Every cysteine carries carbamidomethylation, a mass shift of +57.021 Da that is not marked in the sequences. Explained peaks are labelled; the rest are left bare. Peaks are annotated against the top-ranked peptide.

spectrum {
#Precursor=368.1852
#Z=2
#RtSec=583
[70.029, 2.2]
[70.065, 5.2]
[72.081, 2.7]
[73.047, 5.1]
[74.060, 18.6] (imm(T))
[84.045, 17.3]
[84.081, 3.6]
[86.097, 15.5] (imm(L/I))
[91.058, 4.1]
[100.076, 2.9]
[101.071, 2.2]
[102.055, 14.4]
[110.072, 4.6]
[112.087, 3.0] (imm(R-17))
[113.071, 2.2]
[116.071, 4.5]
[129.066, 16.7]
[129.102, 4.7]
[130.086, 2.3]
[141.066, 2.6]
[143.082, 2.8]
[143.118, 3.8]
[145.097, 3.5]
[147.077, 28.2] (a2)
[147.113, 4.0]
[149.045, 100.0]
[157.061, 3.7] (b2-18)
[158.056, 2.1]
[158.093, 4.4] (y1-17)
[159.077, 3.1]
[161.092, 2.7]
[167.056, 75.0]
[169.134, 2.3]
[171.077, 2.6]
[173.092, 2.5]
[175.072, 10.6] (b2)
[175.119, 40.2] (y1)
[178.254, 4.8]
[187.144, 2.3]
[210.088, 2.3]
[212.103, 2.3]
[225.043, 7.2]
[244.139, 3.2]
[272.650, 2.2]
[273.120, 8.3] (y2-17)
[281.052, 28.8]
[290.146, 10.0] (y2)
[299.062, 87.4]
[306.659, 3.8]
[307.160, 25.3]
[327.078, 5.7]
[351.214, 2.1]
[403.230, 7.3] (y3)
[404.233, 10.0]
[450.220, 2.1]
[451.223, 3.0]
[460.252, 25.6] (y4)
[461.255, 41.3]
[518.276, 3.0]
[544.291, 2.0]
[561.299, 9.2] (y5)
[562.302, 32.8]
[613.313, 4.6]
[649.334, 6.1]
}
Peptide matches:
#1 SSTGIDR, probability 98%
Modifications: none | Precursor mass error: -0.0 ppm | Explained intensity: 24% | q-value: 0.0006 | Protein: Dehydrogenase/reductase SDR family member 2, mitochondrial (DHRS2, Q13268) | Residues: 24-30 | Neutral mass: 734.356 Da | Cleavage: one end was not made by the enzyme

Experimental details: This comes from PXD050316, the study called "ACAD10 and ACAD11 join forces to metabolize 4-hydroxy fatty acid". Sample source (organism): Homo sapiens. Proteins were proteolysed with trypsin. Setup: Orbitrap Fusion Lumos, HCD.